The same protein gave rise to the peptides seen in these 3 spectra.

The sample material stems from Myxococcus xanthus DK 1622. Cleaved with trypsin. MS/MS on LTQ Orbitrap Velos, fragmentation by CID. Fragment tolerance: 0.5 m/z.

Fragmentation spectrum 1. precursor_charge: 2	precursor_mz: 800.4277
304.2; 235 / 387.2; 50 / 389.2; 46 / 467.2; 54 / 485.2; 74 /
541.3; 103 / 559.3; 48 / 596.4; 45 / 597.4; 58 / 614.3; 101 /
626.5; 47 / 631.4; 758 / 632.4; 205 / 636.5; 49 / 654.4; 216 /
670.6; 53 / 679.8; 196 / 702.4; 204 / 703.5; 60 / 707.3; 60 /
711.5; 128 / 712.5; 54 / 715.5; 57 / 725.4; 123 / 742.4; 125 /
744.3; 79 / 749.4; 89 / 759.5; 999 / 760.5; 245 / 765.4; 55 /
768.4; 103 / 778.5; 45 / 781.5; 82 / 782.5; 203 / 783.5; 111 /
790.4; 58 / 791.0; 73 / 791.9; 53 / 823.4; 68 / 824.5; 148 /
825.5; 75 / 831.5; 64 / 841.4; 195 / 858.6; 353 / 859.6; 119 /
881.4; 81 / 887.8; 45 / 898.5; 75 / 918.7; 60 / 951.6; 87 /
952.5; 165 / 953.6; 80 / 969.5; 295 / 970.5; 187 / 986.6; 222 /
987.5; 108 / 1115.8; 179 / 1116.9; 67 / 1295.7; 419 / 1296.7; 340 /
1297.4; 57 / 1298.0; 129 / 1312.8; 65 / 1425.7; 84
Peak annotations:
387.2: y3 +VLR
631.4: y5 +PF
702.4: y6 +A
759.5: y7 +G
858.6: y8 +V
986.6: y9 +Q
1115.8: y10 +E
679.8: y12^2+ +NQ
485.2: b4
614.3: b5 +E
742.4: b6 +Q
841.4: b7 +V
898.5: b8 +G
969.5: b9 +A
1312.8: b12 +PFV
1425.7: b13 +L
467.2: b4-18
596.4: b5-18
597.4: b5-17
725.4: b6-17
823.4: b7-18
824.5: b7-17
881.4: b8-17
951.6: b9-18
952.5: b9-17
1295.7: b12-17
632.4: y5 isotope
703.5: y6 isotope
760.5: y7 isotope
825.5: b7-17 isotope
859.6: y8 isotope
953.6: b9-17 isotope
970.5: b9 isotope
987.5: y9 isotope
1116.9: y10 isotope
1296.7: b12-17 isotope
Match: LENQEQVGAPFVLR (confident, 99%)

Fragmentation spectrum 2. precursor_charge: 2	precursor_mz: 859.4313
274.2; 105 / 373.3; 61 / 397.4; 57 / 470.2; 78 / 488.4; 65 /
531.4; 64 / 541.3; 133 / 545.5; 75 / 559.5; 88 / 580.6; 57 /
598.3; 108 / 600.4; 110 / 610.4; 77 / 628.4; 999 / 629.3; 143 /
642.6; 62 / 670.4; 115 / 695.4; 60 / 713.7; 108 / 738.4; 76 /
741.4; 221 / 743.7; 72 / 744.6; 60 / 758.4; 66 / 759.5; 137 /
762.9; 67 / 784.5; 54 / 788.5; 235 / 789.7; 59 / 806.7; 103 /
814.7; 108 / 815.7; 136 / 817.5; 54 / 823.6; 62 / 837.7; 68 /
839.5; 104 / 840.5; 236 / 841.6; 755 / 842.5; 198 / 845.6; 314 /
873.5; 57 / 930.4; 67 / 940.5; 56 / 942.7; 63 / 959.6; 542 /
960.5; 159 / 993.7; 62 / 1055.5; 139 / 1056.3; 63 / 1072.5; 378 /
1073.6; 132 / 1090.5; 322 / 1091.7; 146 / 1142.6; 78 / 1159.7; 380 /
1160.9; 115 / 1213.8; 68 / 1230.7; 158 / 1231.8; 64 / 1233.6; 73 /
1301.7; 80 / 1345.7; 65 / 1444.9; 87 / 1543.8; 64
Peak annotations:
274.2: y2 +VR
373.3: y3 +V
531.4: y5 +GT
628.4: y6 +P
788.5: y7 +C[+57.0215]
845.6: y8 +G
959.6: y9 +N
1072.5: y10 +L
1159.7: y11 +S
580.6: y11^2+
1230.7: y12 +A
1301.7: y13 +A
758.4: y15^2+ +TL
488.4: b5
559.5: b6 +A
759.5: b8 +SL
873.5: b9 +N
930.4: b10 +G
1090.5: b11 +C[+57.0215]
1345.7: b14 +PGT
1444.9: b15 +V
1543.8: b16 +V
610.4: y6-18
1055.5: y10-17
1142.6: y11-17
1213.8: y12-17
470.2: b5-18
541.3: b6-18
741.4: b8-18
629.3: y6 isotope
960.5: y9 isotope
1056.3: y10-17 isotope
1073.6: y10 isotope
1231.8: y12 isotope
Match: SDTLAASLNGC[+57.0215]PGTVVR (confident, 99%)

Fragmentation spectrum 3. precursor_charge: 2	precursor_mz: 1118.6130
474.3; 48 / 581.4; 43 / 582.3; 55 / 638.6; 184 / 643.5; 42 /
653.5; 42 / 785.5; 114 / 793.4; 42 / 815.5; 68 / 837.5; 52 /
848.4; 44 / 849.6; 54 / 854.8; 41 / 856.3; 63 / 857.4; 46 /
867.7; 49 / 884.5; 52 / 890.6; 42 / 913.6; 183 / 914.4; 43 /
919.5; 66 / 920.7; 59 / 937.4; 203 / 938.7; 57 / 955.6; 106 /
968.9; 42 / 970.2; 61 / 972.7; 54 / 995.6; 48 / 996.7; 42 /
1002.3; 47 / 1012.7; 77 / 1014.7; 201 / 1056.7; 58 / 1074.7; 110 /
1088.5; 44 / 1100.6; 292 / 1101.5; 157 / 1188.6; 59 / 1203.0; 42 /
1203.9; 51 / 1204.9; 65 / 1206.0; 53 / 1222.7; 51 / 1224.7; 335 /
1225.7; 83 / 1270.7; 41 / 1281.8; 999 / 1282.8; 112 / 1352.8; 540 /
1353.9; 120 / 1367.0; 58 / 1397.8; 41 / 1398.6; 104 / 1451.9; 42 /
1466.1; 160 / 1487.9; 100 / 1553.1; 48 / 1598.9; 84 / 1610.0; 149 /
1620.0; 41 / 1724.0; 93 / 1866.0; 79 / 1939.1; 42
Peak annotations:
581.4: y5
638.6: y6 +G
785.5: y7 +F
913.6: y9 +GA
1014.7: y10 +T
1224.7: y12 +PL
1281.8: y13 +G
1352.8: y14 +A
1466.1: y15 +L
1553.1: y16 +S
1610.0: y17 +G
1724.0: y18 +N
1939.1: y20 +SQ
970.2: y20^2+
884.5: b9
955.6: b10 +A
1012.7: b11 +G
1222.7: b13 +PL
1451.9: b16 +TGA
1598.9: b17 +F
1866.0: b20 +GPL
937.4: b10-18
938.7: b10-17
995.6: b11-17
1204.9: b13-18
1206.0: b13-18 isotope
1225.7: y12 isotope
1282.8: y13 isotope
1353.9: y14 isotope
Match: TPVSQNGSLAGPLTGAFGPLPVR (confident, 99%)

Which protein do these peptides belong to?
Lipoprotein (MXAN_1162, Q1DD51).

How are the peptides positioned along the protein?
TPVSQNGSLAGPLTGAFGPLPVR (206-228), SDTLAASLNGCPGTVVR (538-554), LENQEQVGAPFVLR (1114-1127).

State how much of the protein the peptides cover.
The peptides cover 54 of the 1259 residues, i.e. 4%.